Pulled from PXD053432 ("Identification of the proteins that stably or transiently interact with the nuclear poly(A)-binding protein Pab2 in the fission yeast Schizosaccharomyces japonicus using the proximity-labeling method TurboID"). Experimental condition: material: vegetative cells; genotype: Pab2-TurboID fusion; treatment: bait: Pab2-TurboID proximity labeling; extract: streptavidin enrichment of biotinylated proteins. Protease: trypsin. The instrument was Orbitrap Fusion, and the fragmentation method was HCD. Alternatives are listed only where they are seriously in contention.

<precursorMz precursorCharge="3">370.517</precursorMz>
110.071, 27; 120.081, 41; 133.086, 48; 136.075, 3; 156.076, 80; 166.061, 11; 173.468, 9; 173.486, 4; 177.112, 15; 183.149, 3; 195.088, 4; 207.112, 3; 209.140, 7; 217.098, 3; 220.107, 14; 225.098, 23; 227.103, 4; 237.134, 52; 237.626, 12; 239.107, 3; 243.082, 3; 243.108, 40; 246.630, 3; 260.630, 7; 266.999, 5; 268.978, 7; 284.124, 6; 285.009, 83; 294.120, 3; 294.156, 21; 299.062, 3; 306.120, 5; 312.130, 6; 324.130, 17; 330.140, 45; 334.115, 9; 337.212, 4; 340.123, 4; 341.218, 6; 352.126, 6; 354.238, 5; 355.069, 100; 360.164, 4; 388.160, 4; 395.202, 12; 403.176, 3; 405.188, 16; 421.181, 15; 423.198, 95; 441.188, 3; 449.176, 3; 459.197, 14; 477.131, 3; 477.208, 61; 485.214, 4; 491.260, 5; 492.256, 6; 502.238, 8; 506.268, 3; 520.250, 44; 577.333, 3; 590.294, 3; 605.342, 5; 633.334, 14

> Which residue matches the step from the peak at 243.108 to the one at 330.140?
The observed gap, 87.032, agrees with the residue mass of serine (S), 87.032.

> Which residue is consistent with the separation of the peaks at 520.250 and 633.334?
Gap of 113.084 observed, consistent with residue mass 113.084 for leucine or isoleucine (L/I).

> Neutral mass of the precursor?
1108.529 Da, from (m/z − 1.00728) × 3.

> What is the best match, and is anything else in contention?
VHGEPLFSSH (almost certain, 99%)

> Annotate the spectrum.
immonium H 110.07, immonium F 120.08, y1 156.08, int(HG) 195.09, a2 209.14, y2-H2O 225.10, int(EP) 227.10, b2 237.13, y4^2 239.11, y2 243.11, b5^2 260.63, int(GEP) 284.12, b3 294.16, int(HGE-H2O) 306.12, y3-H2O 312.13, int(HGE) 324.13, y3 330.14, a4 395.20, b4-H2O 405.19, int(HGEP) 421.18, b4 423.20, y4-H2O 459.20, y4 477.21, a5 492.26, b5-H2O 502.24, b5 520.25, y5 590.29, a6 605.34, b6 633.33

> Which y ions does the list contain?
y1, y2, y3, y4 and y5.

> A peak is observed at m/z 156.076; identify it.
For m/z 156.076, the assignment is y1: the last residue (H), charge 1+.